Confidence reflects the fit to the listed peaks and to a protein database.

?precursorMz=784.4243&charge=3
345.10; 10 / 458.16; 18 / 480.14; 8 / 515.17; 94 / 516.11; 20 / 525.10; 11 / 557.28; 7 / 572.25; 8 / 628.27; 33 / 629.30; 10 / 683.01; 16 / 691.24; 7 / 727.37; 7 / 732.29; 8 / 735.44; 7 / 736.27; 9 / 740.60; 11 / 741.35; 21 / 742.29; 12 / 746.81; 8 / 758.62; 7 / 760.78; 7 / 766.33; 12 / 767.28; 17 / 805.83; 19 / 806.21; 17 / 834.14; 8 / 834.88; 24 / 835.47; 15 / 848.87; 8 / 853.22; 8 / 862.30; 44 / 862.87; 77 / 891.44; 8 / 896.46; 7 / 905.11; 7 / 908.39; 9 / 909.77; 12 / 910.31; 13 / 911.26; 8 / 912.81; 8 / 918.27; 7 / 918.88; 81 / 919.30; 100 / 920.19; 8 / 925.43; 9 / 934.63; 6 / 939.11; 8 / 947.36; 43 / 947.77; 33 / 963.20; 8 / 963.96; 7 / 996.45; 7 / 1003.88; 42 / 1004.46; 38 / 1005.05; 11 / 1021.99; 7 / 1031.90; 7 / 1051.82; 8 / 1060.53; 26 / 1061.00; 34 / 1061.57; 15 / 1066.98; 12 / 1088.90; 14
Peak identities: 345.10 y(3) | 458.16 y(4) | 515.17 y(5) | 628.27 y(6) | 741.35 y(7) | 834.88 y(15)++ | 891.44 y(16)++ | 908.39 b(8) | 691.24 b(12)++ | 805.83 b(14)++ | 862.87 b(15)++ | 919.30 b(16)++ | 947.36 b(17)++ | 1003.88 b(18)++ | 1061.00 b(19)++ | 1088.90 b(20)++ | 732.29 b(13)-H2O++ | 516.11 y(5) isotope | 629.30 y(6) isotope | 742.29 y(7) isotope
Suggested sequence: GAYDYLPKPFDLTELIGIIGR, probability 0.99
Modified residues: none
Molecular formula: C111H171N25O31
Calculated mass: 2350.2573 Da
Explained intensity: 51%
Backbone bonds with an ion: 11 of 20
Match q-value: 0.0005
Measured neutral mass: 2350.251 Da
Stretches of unproven order: G1-Y5, P7-K8, P9-L12, T13-E14

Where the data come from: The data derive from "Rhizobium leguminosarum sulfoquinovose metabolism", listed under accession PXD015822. This sample is of Rhizobium cf. leguminosarum origin. The peptides come from proteins digested with trypsin. How were the spectra acquired? On LTQ Orbitrap Elite, using CID. Fragments were measured at unit resolution, so match them within 0.5 m/z.